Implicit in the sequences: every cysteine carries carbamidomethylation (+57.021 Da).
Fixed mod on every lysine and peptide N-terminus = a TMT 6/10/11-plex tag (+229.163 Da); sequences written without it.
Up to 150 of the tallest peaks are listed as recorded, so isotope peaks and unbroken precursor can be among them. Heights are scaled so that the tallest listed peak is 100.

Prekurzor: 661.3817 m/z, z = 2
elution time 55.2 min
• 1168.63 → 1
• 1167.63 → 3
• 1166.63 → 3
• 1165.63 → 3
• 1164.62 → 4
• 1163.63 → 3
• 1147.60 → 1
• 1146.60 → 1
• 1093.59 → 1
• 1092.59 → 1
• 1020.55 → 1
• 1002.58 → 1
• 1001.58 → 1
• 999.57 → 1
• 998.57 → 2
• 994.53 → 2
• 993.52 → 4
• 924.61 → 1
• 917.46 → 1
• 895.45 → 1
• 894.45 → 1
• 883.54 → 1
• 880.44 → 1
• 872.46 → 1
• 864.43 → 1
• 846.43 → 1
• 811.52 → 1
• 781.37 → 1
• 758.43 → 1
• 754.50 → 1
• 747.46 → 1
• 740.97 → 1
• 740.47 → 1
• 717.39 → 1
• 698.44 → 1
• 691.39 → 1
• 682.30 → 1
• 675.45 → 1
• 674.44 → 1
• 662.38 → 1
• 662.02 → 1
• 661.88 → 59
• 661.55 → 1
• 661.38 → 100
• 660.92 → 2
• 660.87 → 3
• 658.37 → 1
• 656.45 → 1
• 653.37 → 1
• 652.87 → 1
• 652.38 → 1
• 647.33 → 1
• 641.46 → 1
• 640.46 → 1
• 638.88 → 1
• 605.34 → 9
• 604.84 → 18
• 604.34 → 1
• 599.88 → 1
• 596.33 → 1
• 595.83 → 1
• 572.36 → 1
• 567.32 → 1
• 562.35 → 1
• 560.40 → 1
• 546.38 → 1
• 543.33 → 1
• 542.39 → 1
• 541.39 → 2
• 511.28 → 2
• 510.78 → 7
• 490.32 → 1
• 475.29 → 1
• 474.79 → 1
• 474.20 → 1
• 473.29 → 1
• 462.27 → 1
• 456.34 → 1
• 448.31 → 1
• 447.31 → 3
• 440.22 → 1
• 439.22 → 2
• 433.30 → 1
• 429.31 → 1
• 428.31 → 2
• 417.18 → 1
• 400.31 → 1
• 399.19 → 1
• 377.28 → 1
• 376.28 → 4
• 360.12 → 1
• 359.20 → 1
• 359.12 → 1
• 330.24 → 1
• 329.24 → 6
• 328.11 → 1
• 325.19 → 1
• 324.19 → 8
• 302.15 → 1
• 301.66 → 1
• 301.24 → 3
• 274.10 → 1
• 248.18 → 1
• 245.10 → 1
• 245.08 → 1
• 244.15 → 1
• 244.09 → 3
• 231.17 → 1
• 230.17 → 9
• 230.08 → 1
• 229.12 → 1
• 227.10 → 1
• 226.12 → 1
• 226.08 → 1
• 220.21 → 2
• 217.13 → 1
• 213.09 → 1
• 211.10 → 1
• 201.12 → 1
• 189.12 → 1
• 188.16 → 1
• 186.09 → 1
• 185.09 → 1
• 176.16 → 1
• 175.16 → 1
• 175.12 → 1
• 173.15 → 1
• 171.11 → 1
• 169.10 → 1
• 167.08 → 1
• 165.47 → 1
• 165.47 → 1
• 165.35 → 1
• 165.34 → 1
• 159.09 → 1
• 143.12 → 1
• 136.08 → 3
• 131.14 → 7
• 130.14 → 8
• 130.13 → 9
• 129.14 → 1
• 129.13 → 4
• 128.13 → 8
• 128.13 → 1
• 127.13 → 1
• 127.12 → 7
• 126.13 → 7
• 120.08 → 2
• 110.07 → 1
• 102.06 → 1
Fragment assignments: y2 189.12, y4 439.22, y6 682.30, y7 781.37, y8 894.45, y9 993.52, b1 329.24, b2 428.31, b3 541.39, b4 640.46, b5 754.50, b6 883.54, b7 1020.55, y2-H2O 171.11, a1 301.24, a2 400.31, p-H2O++ 652.38, p-NH3++ 652.87, p++ 661.38, imm. E 102.06, cleaved tag 230.17, reporter ion 126.13, reporter ion 127.12, reporter ion 127.13, reporter ion 128.13, reporter ion 128.13, reporter ion 129.13, reporter ion 129.14, reporter ion 130.13, reporter ion 130.14, reporter ion 131.14, cleaved tag M+1 231.17, b1 M+1 330.24, b2 M+1 429.31, y4 M+1 440.22, b3 M+1 542.39, b4 M+1 641.46, p-NH3++ M+1 653.37, p++ M+1 661.88, p++ M+2 662.38, y8 M+1 895.45, y9 M+1 994.53
Hits:
* VVLVNEDLGL, carrying a sodium ion in place of a proton (+21.982 Da) at an undetermined site, probability 90%
Observed mass: 1320.749 Da

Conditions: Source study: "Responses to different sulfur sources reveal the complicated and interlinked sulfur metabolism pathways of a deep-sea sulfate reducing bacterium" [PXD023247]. Material from Oceanidesulfovibrio marinus was analysed. Recorded for this sample: run type: fraction series; strain: CS1; material: cells. The digestion used trypsin. Mass spectrometer: Q Exactive Plus. Fragmentation method: HCD.